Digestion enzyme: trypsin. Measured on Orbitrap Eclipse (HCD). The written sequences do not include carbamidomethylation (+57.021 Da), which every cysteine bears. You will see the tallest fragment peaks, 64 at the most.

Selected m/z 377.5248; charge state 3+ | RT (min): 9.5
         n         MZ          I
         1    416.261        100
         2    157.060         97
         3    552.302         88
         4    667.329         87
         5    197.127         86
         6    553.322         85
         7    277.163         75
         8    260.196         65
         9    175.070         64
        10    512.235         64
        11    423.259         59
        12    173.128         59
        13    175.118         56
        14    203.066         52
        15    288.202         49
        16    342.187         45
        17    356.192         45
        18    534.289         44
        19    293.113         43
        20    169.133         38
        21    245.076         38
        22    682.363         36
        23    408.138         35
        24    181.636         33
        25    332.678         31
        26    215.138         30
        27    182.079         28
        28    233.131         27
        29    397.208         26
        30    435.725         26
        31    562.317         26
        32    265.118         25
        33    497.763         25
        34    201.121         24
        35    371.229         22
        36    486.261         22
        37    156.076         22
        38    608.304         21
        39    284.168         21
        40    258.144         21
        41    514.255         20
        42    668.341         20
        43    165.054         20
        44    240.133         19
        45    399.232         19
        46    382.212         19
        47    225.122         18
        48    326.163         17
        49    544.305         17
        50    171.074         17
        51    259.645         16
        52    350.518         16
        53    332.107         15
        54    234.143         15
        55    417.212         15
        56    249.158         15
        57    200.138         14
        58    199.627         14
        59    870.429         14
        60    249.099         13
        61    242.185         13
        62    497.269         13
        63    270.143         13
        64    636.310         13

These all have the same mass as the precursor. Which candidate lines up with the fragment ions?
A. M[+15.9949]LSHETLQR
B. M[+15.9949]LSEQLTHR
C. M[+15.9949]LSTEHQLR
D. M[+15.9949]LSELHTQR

C

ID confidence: 99%
Matched peaks: 175.12 y1, 288.20 y2, 416.26 y3, 553.32 y4, 277.16 y4²⁺, 682.36 y5, 435.73 y7²⁺, 399.23 y3-NH3, 332.68 y5-H2O²⁺, 197.13 b2-CH4SO, 233.13 a2, 356.19 precursor-CH4SO³⁺